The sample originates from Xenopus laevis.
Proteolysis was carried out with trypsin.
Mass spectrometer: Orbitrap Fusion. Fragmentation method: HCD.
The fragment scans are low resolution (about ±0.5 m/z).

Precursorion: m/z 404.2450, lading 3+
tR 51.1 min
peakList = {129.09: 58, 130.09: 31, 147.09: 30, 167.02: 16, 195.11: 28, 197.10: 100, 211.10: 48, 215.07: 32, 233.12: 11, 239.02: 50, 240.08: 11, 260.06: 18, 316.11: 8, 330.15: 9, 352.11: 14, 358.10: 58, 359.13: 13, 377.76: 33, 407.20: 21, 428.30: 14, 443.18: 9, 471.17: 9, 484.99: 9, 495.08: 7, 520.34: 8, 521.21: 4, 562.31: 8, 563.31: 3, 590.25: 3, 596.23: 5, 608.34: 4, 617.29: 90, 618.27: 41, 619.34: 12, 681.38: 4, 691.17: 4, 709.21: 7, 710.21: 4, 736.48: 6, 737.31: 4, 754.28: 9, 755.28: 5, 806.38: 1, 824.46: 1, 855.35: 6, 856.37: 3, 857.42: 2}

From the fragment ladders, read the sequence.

The precursor ion (m/z 404.2450, charge 3+) has a neutral mass of 1209.713 Da.

y ladder, read from the C-terminal end, beginning with water plus a proton (19.018):
y1 147.09: +128.07 = K/Q
y2 260.06: +112.97 = L/I
y3 407.20: +147.14 = F
y4 520.34: +113.14 = L/I
y5 617.29: +96.95 = P
y6 754.28: +136.99 = H
y7 855.35: +101.07 = T
Gap from the last y ion to MH+: 355.37 = an unresolved gap

What the steps support is [355.37]THPLFL(K/Q); they leave the rest open. L = Leu or Ile.

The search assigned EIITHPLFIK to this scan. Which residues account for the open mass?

EII weighs 355.211, for the gap of 355.37.
Total: 1209.712 Da calculated, 1209.713 Da from the precursor.

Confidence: 99%
Annotated peaks: 147.09: y1 | 260.06: y2 | 407.20: y3 | 520.34: y4 | 617.29: y5 | 754.28: y6 | 377.76: y6++ | 855.35: y7 | 428.30: y7++ | 484.99: y8++ | 691.17: b6 | 129.09: y1-H2O | 215.07: a2 | 521.21: y4 isotope | 618.27: y5 isotope | 755.28: y6 isotope | 856.37: y7 isotope